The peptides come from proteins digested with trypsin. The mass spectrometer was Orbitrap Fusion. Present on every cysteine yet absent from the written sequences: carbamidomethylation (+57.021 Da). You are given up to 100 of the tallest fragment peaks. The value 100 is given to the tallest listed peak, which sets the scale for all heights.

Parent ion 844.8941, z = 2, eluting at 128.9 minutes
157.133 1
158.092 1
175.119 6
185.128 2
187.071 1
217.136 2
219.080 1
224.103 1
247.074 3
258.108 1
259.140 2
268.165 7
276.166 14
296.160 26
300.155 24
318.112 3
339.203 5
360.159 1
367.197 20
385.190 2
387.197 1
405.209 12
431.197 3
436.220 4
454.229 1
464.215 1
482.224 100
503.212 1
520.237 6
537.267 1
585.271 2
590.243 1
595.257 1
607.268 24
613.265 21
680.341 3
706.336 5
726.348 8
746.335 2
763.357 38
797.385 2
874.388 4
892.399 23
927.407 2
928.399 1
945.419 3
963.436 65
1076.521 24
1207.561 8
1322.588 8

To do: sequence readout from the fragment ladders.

The precursor at m/z 844.8941, charge 2+, has a neutral mass of 1687.774 Da.

y ions read from the C-terminal end; the starting point is water plus a proton (19.018):
y1 175.119: +156.101 = R
y2 276.166: +101.047 = T
y3 405.209: +129.043 = E
y4 520.237: +115.028 = D
y5 607.268: +87.031 = S
y6 706.336: +99.068 = V
y7 763.357: +57.021 = G
y8 892.399: +129.042 = E
y9 963.436: +71.037 = A
y10 1076.521: +113.085 = L/I
y11 1207.561: +131.040 = M
y12 1322.588: +115.027 = D
Subtract the last y ion from the whole peptide (MH+): 366.19 = a stretch of undetermined residues

b ladder as read from the N-terminus, with a proton (1.007) as the base:
b(n) 296.160: +295.153 = a stretch of undetermined residues
b(n) 367.197: +71.037 = A
b(n) 482.224: +115.027 = D
b(n) 613.265: +131.041 = M
b(n) 726.348: +113.083 = L/I
b(n) 797.385: +71.037 = A

These singly charged ions give only part of the sequence: {295.153}ADMLAEGVSDETR. L = Leu or Ile.

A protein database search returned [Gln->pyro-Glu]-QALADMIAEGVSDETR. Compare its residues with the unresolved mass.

295.153 Da is [Gln->pyro-Glu]-QAL, whose residues add up to 295.153.
Calculated mass 1687.772 Da; observed 1687.774 Da.

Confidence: high, 99%
Fragment ions: 157.133 is int. AL-CO, 158.092 is y_1-NH3, 175.119 is y_1, 185.128 is int. AL, 187.071 is int. AD, 219.080 is int. DM-CO, 247.074 is int. DM, 258.108 is int. AEG, 259.140 is y_2-NH3, 268.165 is a_3, 276.166 is y_2, 296.160 is b_3, 300.155 is int. LAD, 318.112 is int. ADM, 339.203 is a_4, 360.159 is int. DMI, 367.197 is b_4, 387.197 is y_3-H2O, 405.209 is y_3, 431.197 is int. LADM, 454.229 is a_5, 464.215 is b_5-H2O, 482.224 is b_5, 503.212 is y_4-NH3, 520.237 is y_4, 585.271 is a_6, 590.243 is y_5-NH3, 595.257 is b_6-H2O, 607.268 is y_5, 613.265 is b_6, 706.336 is y_6, 726.348 is b_7, 746.335 is y_7-NH3, 763.357 is y_7, 797.385 is b_8, 874.388 is y_8-H2O, 892.399 is y_8, 945.419 is y_9-H2O, 963.436 is y_9, 1076.521 is y_10, 1207.561 is y_11, 1322.588 is y_12